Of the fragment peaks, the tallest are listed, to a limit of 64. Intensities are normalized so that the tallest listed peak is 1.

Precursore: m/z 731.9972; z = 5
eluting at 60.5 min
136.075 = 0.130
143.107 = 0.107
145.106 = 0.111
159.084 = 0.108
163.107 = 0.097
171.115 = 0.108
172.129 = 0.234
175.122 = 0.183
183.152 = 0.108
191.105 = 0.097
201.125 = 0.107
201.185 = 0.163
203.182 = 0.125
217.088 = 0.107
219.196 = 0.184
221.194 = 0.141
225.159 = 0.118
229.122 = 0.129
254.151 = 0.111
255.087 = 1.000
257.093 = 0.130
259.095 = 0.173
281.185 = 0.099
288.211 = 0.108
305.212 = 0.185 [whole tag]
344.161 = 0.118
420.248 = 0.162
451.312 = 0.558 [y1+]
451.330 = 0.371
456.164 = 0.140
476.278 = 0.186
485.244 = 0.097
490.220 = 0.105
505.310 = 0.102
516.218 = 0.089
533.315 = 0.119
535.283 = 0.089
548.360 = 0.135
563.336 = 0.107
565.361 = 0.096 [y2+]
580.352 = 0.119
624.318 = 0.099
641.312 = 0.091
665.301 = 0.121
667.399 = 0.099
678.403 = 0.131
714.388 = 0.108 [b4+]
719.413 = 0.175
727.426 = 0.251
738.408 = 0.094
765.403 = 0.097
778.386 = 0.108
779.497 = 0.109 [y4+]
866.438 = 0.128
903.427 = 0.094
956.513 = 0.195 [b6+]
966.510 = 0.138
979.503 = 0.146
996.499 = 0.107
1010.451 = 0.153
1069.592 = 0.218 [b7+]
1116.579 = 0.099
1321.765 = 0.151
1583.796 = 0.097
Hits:
1) (+304.21)-QSHGIELIASENFTSFAVIEALGSALTNK(+304.21) | about even
Precursor neutral mass: 3654.950 Da

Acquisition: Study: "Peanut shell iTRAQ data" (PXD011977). The sample under study is from Arachis hypogaea. Sample details: run type: fraction series; material: shell; extract: high-pH reversed-phase peptide fraction; itraq channels: mixed treatment conditions. Digestion enzyme: trypsin. These spectra were measured on TripleTOF 5600.